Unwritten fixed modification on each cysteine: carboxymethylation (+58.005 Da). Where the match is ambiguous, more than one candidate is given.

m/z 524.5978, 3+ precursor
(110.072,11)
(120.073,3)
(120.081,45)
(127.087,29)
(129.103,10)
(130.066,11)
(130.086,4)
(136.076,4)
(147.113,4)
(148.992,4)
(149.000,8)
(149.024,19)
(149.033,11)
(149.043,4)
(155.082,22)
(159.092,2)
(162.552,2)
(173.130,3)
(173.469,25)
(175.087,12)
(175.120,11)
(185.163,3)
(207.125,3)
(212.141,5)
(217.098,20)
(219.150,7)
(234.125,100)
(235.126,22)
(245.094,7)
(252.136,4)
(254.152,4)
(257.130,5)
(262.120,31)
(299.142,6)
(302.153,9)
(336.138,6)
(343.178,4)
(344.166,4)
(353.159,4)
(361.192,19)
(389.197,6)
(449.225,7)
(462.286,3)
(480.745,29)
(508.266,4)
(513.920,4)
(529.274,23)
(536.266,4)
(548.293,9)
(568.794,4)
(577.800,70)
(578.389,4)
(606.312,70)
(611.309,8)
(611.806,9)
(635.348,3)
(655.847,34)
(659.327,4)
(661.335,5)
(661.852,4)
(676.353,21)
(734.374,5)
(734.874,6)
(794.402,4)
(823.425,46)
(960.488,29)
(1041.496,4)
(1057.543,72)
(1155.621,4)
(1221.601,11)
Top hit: NFVGPPHFQVICR (99%)
Modified residues: only the fixed ones | Precursor mass error: +0.1 ppm | Explained intensity: 73% | Bond coverage: 11 of 12 | Protein's organism: Homo sapiens | Neutral mass: 1570.772 Da
Explained peaks:
- 175.12: y1
- 336.14: y2
- 449.23: y3
- 548.29: y4
- 676.35: y5
- 823.43: y6
- 960.49: y7
- 480.75: y7++
- 1057.54: y8
- 529.27: y8++
- 577.80: y9++
- 606.31: y10++
- 655.85: y11++
- 262.12: b2
- 361.19: b3
- 659.33: y5-NH3
- 245.09: b2-NH3
- 343.18: b3-H2O
- 344.17: b3-NH3
- 234.13: a2
- 127.09: internal-GP-CO
- 155.08: internal-GP
- 252.14: internal-GPP
- 254.15: internal-VGP
- 389.20: internal-GPPH
- 110.07: immonium H
- 120.08: immonium F
- 235.13: a2 iso1

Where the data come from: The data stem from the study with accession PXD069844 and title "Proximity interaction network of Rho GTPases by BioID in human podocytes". The origin of the sample is Homo sapiens. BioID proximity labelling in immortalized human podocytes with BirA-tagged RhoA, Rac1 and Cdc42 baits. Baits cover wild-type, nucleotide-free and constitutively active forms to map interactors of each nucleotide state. Enzymatic digestion was performed using trypsin. Acquired on Orbitrap Fusion.